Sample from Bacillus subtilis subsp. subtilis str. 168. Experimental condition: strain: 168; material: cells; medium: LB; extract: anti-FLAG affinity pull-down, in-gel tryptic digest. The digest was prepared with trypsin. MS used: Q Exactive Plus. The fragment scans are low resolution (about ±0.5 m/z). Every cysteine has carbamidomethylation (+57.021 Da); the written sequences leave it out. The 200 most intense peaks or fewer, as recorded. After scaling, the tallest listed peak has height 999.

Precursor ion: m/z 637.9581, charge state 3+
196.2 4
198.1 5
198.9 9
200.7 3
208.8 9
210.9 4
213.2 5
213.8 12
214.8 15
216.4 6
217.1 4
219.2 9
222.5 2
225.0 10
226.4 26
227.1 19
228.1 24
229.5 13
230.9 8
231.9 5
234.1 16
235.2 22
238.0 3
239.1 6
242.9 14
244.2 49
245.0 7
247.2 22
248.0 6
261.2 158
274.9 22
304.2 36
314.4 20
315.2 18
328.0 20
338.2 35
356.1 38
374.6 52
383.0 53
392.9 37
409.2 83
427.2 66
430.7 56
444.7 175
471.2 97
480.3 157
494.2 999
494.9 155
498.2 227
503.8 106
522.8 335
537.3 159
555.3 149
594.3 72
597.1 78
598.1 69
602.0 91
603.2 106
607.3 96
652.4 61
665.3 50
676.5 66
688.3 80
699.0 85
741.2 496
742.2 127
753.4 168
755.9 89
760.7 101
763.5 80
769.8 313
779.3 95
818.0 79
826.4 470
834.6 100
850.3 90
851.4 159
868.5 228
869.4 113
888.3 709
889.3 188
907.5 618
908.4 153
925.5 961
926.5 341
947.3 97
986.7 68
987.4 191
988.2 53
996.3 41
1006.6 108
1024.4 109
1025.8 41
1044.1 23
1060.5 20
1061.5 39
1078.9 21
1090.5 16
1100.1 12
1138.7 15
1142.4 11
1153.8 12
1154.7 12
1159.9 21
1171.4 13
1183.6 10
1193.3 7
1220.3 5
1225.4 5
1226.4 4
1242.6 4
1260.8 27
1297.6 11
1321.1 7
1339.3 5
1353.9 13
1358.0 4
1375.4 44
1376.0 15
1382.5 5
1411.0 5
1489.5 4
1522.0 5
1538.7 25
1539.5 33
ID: (+26)-EAEAAGADFVGDTDYINK
Probability: 90%
Modifications: an acetaldehyde adduct on the N-terminus
Calculated mass: 1910.8534 Da
Precursor error: -0.5 ppm
Backbone bonds with an ion: 13 of 17
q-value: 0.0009
Protein match: Large ribosomal subunit protein uL1 (rplA, Q06797)
Protein positions: 86-103
Neutral mass: 1910.852 Da
Order not shown by the fragments: E1-E3, A7-D8, N17-K18
Peaks accounted for: 244.2 y2-NH3, 261.2 y2, 338.2 b3-H2O, 356.1 b3, 409.2 b4-H2O, 427.2 b4, 444.7 b9++, 480.3 b5-H2O, 494.2 b10++, 498.2 b5, 503.8 y9-H2O++, 522.8 b11++, 537.3 y4, 555.3 b6, 652.4 y5, 688.3 b14++, 699.0 y13-H2O++, 741.2 b8, 742.2 b8 13C, 753.4 y6, 760.7 b15-H2O++, 769.8 b15++, 779.3 y15++, 826.4 b16++, 834.6 y16-H2O++, 850.3 y7-H2O, 851.4 y7-NH3, 868.5 y7, 869.4 y7 13C, 888.3 b9, 889.3 b9 13C, 925.5 y8, 926.5 y8 13C, 987.4 b10, 988.2 b10 13C, 1024.4 y9